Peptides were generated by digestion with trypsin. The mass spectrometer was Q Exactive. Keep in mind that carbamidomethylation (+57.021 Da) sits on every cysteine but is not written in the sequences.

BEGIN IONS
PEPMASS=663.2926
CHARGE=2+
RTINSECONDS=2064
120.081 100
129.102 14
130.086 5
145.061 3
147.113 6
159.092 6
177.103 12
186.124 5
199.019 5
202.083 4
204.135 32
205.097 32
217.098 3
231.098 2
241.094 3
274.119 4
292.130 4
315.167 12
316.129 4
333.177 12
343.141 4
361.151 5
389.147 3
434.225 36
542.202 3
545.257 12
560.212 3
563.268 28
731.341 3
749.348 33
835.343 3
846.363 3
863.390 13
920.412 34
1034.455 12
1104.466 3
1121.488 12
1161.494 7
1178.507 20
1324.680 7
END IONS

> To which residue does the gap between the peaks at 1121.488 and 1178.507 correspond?
The gap is 57.019, which matches glycine (G), residue mass 57.021.

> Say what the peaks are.
* 147.113 = y1 +K
* 204.135 = y2 +G
* 333.177 = y3 +E
* 434.225 = y4 +T
* 563.268 = y5 +E
* 749.348 = y6 +W
* 863.390 = y7 +N
* 920.412 = y8 +G
* 1034.455 = y9 +N
* 1121.488 = y10 +S
* 1178.507 = y11 +G
* 205.097 = b2 +FG
* 292.130 = b3 +S
* 129.102 = y1-18
* 130.086 = y1-17
* 186.124 = y2-18
* 315.167 = y3-18
* 545.257 = y5-18
* 731.341 = y6-18
* 846.363 = y7-17
* 1104.466 = y10-17
* 274.119 = b3-18
* 389.147 = b4-17
* 560.212 = b6-17
* 177.103 = a2
* 145.061 = internal-GS
* 202.083 = internal-SN
* 231.098 = internal-ET
* 316.129 = internal-WE
* 120.081 = immonium F
* 159.092 = immonium W

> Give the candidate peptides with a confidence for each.
FGSNGNWETEGK 99%

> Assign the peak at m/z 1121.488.
m/z 1121.488 is labelled y10, which refers to the last 10 residues (SNGNWETEGK), charge 1+.

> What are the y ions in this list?
y1, y2, y3, y4, y5, y6, y7, y8, y9, y10 and y11.

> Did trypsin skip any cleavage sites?
None present.

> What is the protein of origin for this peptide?
Major surface protein (FUT82_13720, A0AAE6IVI7, Treponema phagedenis), residues 232 to 243 (other genes whose proteins hold it: 1).